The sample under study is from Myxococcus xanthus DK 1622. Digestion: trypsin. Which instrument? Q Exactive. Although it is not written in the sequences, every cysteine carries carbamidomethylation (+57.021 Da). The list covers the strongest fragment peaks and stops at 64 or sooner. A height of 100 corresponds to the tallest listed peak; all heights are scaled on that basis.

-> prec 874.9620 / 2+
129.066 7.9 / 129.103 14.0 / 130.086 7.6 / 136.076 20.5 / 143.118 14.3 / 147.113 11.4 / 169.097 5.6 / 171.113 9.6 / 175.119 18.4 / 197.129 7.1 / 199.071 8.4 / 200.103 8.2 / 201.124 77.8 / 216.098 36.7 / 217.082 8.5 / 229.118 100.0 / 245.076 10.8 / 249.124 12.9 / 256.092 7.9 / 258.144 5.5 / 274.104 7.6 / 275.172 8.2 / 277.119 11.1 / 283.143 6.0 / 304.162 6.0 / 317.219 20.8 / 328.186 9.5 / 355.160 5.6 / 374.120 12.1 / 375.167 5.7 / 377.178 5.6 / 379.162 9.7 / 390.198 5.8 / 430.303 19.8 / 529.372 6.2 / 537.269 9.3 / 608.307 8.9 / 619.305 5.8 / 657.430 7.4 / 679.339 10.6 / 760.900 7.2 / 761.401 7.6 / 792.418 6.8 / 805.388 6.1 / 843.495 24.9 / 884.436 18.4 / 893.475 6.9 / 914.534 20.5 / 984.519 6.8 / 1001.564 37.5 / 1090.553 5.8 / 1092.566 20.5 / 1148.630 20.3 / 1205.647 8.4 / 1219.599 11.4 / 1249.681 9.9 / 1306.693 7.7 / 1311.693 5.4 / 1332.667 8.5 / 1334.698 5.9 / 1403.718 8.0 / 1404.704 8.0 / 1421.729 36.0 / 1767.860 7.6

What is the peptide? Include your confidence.
DLVDGTFSAGEQVLGLK [very high]

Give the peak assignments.
int AG (129.066), y1-H2O (129.103), y1-NH3 (130.086), int LG-CO (143.118), y1 (147.113), int LG (171.113), a2 (201.124), int SAG (216.098), b2 (229.118), int TF (249.124), int DGT-H2O (256.092), int DGT (274.104), y3 (317.219), b3 (328.186), y4 (430.303), y5 (529.372), y6 (657.430), y15^2+ (760.900), y15^2+ isotope (761.401), y8 (843.495), y9 (914.534), y10 (1001.564), y11 (1148.630), y12 (1249.681), y13 (1306.693), y14-H2O (1403.718), y14-NH3 (1404.704), y14 (1421.729)

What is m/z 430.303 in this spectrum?
The ion at m/z 430.303 is y4, corresponding to the last 4 residues (LGLK), charge 1+.

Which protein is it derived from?
Lipoprotein, BMP family (MXAN_5711, Q1D0H4), residues 328 to 344.

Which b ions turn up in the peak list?
b2 and b3.